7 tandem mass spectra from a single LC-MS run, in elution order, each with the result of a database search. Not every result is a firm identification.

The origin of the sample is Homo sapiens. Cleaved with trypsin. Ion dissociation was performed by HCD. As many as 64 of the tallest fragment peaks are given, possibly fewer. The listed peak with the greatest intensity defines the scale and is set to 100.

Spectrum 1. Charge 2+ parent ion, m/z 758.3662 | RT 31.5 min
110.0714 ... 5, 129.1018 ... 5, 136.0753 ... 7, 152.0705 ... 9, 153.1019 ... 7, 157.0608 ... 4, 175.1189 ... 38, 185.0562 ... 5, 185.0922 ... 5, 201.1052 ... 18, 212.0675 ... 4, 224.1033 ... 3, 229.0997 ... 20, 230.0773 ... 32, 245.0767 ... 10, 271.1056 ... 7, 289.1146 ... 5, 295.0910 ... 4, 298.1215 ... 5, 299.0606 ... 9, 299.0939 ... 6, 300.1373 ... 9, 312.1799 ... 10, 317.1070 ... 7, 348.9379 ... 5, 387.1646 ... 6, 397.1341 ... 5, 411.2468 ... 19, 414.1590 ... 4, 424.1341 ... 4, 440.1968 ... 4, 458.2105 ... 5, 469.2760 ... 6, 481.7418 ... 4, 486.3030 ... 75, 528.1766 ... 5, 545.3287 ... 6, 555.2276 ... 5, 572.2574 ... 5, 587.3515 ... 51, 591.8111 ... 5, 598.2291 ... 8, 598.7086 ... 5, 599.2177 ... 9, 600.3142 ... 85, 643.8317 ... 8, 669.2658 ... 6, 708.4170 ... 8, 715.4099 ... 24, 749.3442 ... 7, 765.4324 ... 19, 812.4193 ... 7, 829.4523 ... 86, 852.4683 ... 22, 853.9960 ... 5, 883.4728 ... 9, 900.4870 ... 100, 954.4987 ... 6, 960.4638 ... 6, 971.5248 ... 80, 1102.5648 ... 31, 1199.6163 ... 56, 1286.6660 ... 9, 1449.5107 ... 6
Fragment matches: 175.1189 y1 +R, 486.3030 y4 +PTL, 587.3515 y5 +T, 715.4099 y6 +Q, 829.4523 y7 +N, 900.4870 y8 +A, 971.5248 y9 +A, 1102.5648 y10 +M, 1199.6163 y11 +P, 600.3142 y11++, 643.8317 y12++ +S, 230.0773 b2 +NN[+0.9840], 317.1070 b3 +S, 414.1590 b4 +P, 469.2760 y4-NH3, 812.4193 y7-NH3, 883.4728 y8-NH3, 954.4987 y9-NH3, 212.0675 b2-H2O, 397.1341 b4-NH3, 528.1766 b5-NH3, 598.2291 b6-H2O, 599.2177 b6-NH3, 669.2658 b7-H2O, 289.1146 a3, 185.0922 int SP, 201.1052 int PM-CO, 229.0997 int PM, 300.1373 int PMA
Assignment: NN[+0.9840]SPMAANQTPTLR, probability 0.70; alternatively N[+0.9840]NSPMAANQTPTLR, probability 0.25
The doubt is over which residue is modified.
Organism: Homo sapiens

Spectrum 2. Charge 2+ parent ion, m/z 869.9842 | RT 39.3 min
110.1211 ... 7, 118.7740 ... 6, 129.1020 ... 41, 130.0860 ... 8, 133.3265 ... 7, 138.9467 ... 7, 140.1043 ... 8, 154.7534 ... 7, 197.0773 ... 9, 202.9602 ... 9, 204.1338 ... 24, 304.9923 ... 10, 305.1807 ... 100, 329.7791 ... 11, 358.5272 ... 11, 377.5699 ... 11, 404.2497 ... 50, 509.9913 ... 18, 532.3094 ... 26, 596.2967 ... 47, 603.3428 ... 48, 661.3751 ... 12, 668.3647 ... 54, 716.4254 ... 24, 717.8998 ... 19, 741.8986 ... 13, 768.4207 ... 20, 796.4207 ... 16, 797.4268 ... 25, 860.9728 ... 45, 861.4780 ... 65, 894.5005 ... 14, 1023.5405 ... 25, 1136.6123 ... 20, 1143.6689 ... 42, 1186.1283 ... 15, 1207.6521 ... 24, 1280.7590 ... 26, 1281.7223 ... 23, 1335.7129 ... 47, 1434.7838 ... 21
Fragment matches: 204.1338 y2 +GK, 305.1807 y3 +T, 404.2497 y4 +V, 532.3094 y5 +Q, 603.3428 y6 +A, 716.4254 y7 +L, 1143.6689 y11, 741.8986 y14++ +AMH, 596.2967 b5, 796.4207 b7 +SL, 1023.5405 b9 +QV, 1136.6123 b10 +L, 1207.6521 b11 +A, 1335.7129 b12 +Q, 668.3647 b12++, 1434.7838 b13 +V, 717.8998 b13++, 768.4207 b14++ +T, 129.1020 y1-H2O, 130.0860 y1-NH3, 797.4268 y15-NH3++, 860.9728 precursor-H2O++, 861.4780 precursor-NH3++
Assignment: KQAMHSLQVLAQVTGK, probability 0.99
Organism: Homo sapiens

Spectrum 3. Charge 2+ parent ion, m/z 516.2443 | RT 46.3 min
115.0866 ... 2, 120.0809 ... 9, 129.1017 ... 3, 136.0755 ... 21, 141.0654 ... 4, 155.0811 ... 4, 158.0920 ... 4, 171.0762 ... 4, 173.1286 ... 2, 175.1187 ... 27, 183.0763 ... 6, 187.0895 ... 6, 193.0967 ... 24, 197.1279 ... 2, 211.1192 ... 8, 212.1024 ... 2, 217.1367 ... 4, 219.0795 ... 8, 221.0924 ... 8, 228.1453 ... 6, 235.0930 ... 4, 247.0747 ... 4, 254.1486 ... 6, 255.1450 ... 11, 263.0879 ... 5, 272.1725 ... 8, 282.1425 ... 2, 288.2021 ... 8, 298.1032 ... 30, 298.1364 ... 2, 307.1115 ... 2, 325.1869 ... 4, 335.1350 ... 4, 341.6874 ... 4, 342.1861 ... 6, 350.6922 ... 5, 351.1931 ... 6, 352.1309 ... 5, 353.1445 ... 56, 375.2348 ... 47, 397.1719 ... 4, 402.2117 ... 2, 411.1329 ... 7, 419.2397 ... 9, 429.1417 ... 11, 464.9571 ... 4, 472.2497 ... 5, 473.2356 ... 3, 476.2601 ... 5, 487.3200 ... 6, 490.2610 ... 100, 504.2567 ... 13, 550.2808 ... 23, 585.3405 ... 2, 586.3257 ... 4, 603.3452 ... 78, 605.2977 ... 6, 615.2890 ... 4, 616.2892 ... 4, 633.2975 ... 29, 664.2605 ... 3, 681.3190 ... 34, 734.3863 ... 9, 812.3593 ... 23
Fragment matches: 175.1187 y1 +R, 288.2021 y2 +L, 375.2348 y3 +S, 490.2610 y4 +D, 603.3452 y5 +L, 734.3863 y6 +M, 183.0763 b2 +[-17.0265]-QA, 298.1032 b3 +D, 429.1417 b4 +M, 158.0920 y1-NH3, 472.2497 y4-H2O, 473.2356 y4-NH3, 585.3405 y5-H2O, 411.1329 b4-H2O, 155.0811 a2, 219.0795 int DM-CO, 247.0747 int DM
Assignment: [-17.0265]-QADMLDSLR, probability 0.99
Organism: Homo sapiens

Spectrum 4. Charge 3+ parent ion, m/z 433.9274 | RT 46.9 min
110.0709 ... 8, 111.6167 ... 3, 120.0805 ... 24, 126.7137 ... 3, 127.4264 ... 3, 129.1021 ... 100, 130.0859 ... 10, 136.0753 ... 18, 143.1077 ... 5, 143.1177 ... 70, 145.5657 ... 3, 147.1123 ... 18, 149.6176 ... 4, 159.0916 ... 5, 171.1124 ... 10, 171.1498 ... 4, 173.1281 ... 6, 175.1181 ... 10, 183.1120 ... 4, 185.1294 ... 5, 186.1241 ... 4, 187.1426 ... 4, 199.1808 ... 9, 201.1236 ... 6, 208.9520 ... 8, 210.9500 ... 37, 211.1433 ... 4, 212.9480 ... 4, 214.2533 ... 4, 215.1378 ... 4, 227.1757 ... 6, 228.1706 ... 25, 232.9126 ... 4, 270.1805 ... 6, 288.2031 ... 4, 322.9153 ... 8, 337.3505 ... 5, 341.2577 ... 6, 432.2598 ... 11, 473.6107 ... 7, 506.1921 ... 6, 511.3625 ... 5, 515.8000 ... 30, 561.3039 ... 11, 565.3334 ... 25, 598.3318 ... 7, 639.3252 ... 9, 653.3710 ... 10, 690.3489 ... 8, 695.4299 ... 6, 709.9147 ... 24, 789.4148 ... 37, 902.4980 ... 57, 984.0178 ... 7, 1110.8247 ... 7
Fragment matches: 147.1123 y1 +K, 432.2598 y3 +WV, 561.3039 y4 +E, 690.3489 y5 +E, 789.4148 y6 +V, 902.4980 y7 +I, 515.8000 y8++ +K, 565.3334 y9++ +V, 171.1124 b2 +AV, 270.1805 b3 +V, 511.3625 b5 +KI, 129.1021 y1-H2O, 130.0859 y1-NH3, 228.1706 y2-H2O, 143.1177 a2, 159.0916 Imm-W
Assignment: AVVKIVEEWVK, probability 0.99
Organism: Homo sapiens

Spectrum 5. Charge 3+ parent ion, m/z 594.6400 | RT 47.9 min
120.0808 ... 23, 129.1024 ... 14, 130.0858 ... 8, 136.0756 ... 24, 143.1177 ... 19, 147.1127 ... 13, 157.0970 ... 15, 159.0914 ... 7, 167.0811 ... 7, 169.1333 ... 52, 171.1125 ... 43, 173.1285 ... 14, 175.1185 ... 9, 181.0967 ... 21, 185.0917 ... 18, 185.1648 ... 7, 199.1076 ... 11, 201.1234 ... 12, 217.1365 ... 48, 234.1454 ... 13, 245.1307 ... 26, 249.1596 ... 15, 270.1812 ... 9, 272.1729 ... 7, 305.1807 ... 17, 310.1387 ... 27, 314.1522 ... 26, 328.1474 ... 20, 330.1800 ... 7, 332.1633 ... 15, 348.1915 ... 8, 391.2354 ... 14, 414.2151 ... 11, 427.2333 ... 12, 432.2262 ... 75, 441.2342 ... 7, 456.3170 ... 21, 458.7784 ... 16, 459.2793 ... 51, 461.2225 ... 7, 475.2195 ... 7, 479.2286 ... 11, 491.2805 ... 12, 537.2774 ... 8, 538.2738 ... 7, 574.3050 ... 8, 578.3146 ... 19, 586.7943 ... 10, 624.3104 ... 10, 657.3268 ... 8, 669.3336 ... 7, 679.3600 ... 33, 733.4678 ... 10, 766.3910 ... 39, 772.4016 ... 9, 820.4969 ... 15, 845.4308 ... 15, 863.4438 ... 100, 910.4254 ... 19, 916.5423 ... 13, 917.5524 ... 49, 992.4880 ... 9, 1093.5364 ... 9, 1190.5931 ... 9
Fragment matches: 147.1127 y1 +K, 234.1454 y2 +S, 305.1807 y3 +A, 491.2805 y5 +SV, 578.3146 y6 +S, 679.3600 y7 +T, 766.3910 y8 +S, 863.4438 y9 +P, 432.2262 y9++, 992.4880 y10 +E, 1093.5364 y11 +T, 1190.5931 y12 +P, 669.3336 y13++ +F, 245.1307 b2 +LM, 332.1633 b3 +S, 129.1024 y1-H2O, 130.0858 y1-NH3, 845.4308 y9-H2O, 538.2738 y11-H2O++, 586.7943 y12-H2O++, 314.1522 b3-H2O, 427.2333 b4-H2O, 574.3050 b5-H2O, 772.4016 b7-H2O, 217.1365 a2, 143.1177 int VA-CO, 157.0970 int PS-CO, 167.0811 int PS-H2O, 171.1125 int VA, 173.1285 int SI-CO, 181.0967 int PT-H2O, 185.0917 int PS, 199.1076 int PT, 201.1234 int SI, 310.1387 int PTE-H2O, 328.1474 int PTE, 330.1800 int SIF-H2O, 348.1915 int SIF, 475.2195 int FPTE, 479.2286 int MSIF, 120.0808 Imm-F
Assignment: LMSIFPTEPSTSSVASK, probability 0.99
Organism: Homo sapiens

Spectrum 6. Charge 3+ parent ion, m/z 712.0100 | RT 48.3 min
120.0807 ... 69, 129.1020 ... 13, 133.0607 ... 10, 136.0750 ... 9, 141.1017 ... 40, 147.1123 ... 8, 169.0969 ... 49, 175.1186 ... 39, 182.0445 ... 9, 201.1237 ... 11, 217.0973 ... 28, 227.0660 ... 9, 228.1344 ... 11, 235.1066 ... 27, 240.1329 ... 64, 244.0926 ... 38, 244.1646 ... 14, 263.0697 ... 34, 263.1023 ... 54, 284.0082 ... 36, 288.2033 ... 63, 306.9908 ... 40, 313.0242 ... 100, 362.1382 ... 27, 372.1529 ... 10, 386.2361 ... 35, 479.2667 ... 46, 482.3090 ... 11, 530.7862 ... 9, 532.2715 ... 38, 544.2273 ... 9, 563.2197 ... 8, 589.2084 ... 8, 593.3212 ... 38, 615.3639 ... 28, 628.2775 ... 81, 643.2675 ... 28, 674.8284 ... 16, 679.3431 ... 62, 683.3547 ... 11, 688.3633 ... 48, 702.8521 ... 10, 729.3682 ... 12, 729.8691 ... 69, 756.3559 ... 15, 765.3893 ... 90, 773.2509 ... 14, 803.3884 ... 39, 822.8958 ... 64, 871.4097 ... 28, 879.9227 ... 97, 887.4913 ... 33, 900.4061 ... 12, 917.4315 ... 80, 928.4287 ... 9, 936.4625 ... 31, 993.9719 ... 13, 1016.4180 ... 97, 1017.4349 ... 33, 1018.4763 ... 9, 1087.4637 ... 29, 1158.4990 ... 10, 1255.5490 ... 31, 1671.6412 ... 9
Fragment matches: 175.1186 y1 +R, 615.3639 y5, 386.2361 y6++ +R, 479.2667 y8++ +AN[+0.9840], 593.3212 y10++ +LD, 679.3431 y12++ +GD, 729.8691 y13++ +T, 765.3893 y14++ +A, 822.8958 y15++ +D, 879.9227 y16++ +N, 936.4625 y17++ +I, 993.9719 y18++ +D, 263.1023 b2 +FD, 871.4097 y16-NH3++, 235.1066 a2, 120.0807 Imm-F
Assignment: FDINDATGDLDAN[+0.9840]RPVPFR, probability 0.99
Organism: Homo sapiens

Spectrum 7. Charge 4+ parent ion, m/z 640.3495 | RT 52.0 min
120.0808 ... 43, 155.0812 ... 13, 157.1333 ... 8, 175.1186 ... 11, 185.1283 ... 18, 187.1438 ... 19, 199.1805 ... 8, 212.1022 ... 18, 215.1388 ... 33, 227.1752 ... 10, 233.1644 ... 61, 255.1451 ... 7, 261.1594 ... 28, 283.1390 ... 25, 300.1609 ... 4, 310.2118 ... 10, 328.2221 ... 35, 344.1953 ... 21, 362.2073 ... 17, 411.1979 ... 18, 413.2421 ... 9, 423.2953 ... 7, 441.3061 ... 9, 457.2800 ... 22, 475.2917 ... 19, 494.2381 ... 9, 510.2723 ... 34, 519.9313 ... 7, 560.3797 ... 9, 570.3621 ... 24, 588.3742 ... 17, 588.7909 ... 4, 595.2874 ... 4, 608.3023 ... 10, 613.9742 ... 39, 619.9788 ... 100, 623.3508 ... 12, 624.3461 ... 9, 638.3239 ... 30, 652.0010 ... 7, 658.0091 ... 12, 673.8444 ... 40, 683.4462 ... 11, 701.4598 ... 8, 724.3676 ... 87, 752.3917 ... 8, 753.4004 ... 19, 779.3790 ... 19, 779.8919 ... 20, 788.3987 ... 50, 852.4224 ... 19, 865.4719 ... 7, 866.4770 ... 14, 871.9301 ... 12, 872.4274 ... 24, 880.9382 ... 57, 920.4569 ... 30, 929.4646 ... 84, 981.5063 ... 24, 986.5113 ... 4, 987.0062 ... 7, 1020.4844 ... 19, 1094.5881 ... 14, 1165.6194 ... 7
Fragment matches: 175.1186 y1 +R, 494.2381 y4 +STM, 595.2874 y5 +T, 1020.4844 y10, 588.7909 y11++ +R, 638.3239 y12++ +V, 673.8444 y13++ +A, 724.3676 y14++ +T, 788.3987 y15++ +Q, 852.4224 y17++ +GA, 880.9382 y18++ +G, 929.4646 y19++ +P, 619.9788 y19+++, 261.1594 b2 +FI, 362.2073 b3 +T, 475.2917 b4 +L, 588.3742 b5 +L, 701.4598 b6 +L, 779.8919 y15-NH3++, 871.9301 y18-H2O++, 872.4274 y18-NH3++, 920.4569 y19-H2O++, 344.1953 b3-H2O, 457.2800 b4-H2O, 570.3621 b5-H2O, 683.4462 b6-H2O, 233.1644 a2, 560.3797 a5, 155.0812 int PG, 187.1438 int IT-CO, 199.1805 int LL-CO, 212.1022 int PGG, 215.1388 int IT, 227.1752 int LL, 283.1390 int PGGA, 310.2118 int ITL-H2O, 328.2221 int ITL, 411.1979 int PGGAQ, 441.3061 int ITLL, 120.0808 Imm-F
Assignment: FITLLLPGGAQTAVRPGSPSTSTMR, probability 0.99
Organism: Homo sapiens